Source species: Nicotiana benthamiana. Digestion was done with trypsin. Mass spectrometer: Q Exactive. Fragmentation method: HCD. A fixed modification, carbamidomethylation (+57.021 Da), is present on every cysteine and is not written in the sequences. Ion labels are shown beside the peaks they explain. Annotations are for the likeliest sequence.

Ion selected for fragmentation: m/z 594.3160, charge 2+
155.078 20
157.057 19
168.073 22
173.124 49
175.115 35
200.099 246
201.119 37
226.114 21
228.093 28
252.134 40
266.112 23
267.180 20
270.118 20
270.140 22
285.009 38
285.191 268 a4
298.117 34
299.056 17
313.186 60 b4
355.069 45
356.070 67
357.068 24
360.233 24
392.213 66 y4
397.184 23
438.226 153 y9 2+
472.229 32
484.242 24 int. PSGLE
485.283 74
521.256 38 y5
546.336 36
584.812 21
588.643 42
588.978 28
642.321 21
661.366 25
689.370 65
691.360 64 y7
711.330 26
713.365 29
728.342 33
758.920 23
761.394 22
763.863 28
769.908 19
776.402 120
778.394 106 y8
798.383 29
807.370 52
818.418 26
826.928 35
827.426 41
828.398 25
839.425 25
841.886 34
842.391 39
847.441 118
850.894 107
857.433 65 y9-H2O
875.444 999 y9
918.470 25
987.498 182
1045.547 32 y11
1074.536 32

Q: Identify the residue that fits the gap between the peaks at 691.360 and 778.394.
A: Here the gap is 87.034, a match for serine (S) with its residue mass of 87.032.

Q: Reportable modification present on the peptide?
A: Negative.

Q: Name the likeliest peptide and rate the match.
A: AAGIPSGLESGTK
Chance of being right: 0.99
Other candidates: none found